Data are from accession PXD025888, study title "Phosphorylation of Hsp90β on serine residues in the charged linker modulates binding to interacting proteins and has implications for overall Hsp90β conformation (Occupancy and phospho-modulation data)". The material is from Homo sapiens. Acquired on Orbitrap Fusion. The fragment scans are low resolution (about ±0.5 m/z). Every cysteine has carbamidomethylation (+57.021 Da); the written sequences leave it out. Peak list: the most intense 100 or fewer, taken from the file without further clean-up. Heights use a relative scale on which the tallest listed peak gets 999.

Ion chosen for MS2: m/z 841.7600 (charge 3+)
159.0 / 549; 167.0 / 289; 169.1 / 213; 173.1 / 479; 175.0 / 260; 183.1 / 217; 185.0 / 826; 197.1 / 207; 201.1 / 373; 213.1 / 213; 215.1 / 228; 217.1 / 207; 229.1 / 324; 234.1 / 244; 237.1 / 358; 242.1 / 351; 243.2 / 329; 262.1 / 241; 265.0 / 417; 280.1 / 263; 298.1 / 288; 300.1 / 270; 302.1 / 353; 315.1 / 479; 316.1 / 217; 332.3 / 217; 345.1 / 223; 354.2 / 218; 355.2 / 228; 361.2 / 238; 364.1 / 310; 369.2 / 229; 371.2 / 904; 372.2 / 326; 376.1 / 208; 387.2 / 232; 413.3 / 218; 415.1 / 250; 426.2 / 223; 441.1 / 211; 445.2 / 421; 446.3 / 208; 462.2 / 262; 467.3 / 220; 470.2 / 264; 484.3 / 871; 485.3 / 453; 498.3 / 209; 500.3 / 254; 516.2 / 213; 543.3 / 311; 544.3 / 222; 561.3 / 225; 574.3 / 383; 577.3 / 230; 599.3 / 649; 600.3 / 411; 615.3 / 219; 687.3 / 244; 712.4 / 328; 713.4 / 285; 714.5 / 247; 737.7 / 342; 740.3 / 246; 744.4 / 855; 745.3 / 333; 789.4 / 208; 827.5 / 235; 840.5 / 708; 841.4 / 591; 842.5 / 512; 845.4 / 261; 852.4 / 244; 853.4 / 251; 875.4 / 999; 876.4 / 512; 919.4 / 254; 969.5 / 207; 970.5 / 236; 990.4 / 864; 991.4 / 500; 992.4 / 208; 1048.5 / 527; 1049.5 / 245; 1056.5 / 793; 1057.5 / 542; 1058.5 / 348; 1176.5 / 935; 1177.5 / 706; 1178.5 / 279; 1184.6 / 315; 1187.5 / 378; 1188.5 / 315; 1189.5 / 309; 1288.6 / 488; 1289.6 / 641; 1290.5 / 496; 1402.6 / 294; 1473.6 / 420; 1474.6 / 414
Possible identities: {"TYVLQNSMLPSIWDMGLELFR[Label:13C(6)15N(4)]": "high"}
Mods: a heavy SILAC label on R21; Molecular formula: C109[13C]6H177N23[15N]4O32S2; Theoretical neutral mass: 2522.2577 Da; Mass error: +0.2 ppm; Intensity explained: 35%; Protein: Cullin-4B (CUL4B, Q13620); Protein positions: 313-333; Species: Homo sapiens
Identified fragments:
mz,ion
159.0,imm(W)
167.0,y1-H2O or y2(2+)
185.0,y1
237.1,a2
265.0,b2
332.3,y2
364.1,b3
445.2,y3
574.3,y4 or b10(2+)
577.3,a5
687.3,y5
737.7,y12(2+)
744.4,y6
745.3,y6 13C
789.4,b7-NH3
875.4,y7
876.4,y7 13C
919.4,b8-H2O or b16(2+)
990.4,y8
991.4,y8 13C
1176.5,y9
1177.5,y9 13C
1289.6,y10
1290.5,y10 13C
1473.6,y12
1474.6,y12 13C